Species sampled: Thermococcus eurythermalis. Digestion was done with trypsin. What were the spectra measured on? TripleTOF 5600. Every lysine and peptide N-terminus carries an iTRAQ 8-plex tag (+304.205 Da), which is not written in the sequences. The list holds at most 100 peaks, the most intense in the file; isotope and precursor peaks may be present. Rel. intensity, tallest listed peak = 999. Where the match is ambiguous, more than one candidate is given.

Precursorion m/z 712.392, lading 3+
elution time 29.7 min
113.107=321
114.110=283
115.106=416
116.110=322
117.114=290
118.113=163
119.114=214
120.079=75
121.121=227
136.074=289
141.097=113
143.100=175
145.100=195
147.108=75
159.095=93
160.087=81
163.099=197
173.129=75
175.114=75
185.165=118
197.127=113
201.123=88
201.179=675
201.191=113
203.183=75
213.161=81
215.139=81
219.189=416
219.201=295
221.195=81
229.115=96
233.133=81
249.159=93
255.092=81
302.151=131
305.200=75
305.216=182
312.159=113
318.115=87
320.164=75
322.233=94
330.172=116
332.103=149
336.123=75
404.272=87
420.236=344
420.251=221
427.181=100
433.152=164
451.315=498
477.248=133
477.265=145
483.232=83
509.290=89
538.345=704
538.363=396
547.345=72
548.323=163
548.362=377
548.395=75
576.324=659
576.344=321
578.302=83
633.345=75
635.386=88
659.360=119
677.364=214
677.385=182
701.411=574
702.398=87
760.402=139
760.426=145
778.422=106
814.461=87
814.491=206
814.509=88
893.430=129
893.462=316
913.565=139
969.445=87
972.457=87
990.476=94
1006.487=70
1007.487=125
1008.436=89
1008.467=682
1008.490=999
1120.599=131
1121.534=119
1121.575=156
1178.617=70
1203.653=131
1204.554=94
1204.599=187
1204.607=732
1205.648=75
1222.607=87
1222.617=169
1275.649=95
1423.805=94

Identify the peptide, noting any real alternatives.
DGVTTDDLTVLYSK
Chance of being right: 99%

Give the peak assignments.
538.35 y2, 1008.47 b7, 576.32 b3, 701.41 y3, 451.32 y1, 115.11 reporter, 420.24 b1, 116.11 reporter, 113.11 reporter, 893.46 b6, 117.11 reporter, 136.07 Y immonium, 114.11 reporter, 121.12 reporter, 119.11 reporter, 814.49 y4, 1204.60 b9-H2O, 677.39 b4, 433.15 int TTDD, 118.11 reporter, 548.32 a3, 1121.58 b8, 477.27 b2, 760.43 b5-H2O, 913.57 y5, 659.36 b4-H2O, 778.42 b5, 990.48 b7-H2O, 1222.61 b9